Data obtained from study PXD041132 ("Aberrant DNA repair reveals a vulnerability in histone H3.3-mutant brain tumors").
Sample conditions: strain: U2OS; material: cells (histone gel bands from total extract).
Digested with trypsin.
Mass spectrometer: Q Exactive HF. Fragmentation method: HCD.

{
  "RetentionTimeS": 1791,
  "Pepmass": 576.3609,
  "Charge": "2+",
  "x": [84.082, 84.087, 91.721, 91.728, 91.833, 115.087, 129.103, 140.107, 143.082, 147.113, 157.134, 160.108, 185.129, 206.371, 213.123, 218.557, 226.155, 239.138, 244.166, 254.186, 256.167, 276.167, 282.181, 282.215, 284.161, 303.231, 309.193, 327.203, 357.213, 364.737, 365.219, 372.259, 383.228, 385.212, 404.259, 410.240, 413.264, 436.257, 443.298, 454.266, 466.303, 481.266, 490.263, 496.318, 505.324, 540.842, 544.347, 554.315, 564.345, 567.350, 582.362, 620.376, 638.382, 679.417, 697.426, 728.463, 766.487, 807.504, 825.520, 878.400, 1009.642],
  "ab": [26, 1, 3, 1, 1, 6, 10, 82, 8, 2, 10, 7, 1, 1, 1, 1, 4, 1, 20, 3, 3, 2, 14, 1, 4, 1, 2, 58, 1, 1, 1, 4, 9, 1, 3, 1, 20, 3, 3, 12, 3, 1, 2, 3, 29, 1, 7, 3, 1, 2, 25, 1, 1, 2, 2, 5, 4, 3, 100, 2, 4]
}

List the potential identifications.
  AAK[Propionyl]PK[Propionyl]TAKPK [90%]

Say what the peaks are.
y1: 147.113
y2: 244.166
y3: 372.259
y4: 443.298
y5: 544.347
y6: 728.463
y6++: 364.737
y7: 825.520
y7++: 413.264
y8: 1009.642
y8++: 505.324
y9++: 540.842
b2: 143.082
b3: 327.203
y1-H2O: 129.103
y2-H2O: 226.155
y7-H2O: 807.504
y7-H2O++: 404.259
y8-H2O++: 496.318
b3-H2O: 309.193
a2: 115.087
internal-K[Propionyl]P-CO: 254.186
internal-AK[Propionyl]: 256.167
internal-K[Propionyl]P: 282.181
internal-K[Propionyl]TA: 357.213
internal-PK[Propionyl]T-H2O: 365.219
internal-PK[Propionyl]T: 383.228
internal-PK[Propionyl]TA: 454.266
internal-K[Propionyl]PK[Propionyl]: 466.303
internal-K[Propionyl]PK[Propionyl]T: 567.350
internal-PK[Propionyl]TAK: 582.362
internal-PK[Propionyl]TAKP: 679.417
imm(K-NH3): 84.082

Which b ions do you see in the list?
b2 and b3.

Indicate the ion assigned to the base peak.
The signal at m/z 825.520 corresponds to y7, namely the last 7 residues (PKTAKPK), charge 1+.

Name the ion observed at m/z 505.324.
The m/z 505.324 peak is y8++, meaning the last 8 residues (KPKTAKPK), charge 2+.

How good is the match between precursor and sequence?
m/z (calc) = 576.3610; error = -0.1 ppm.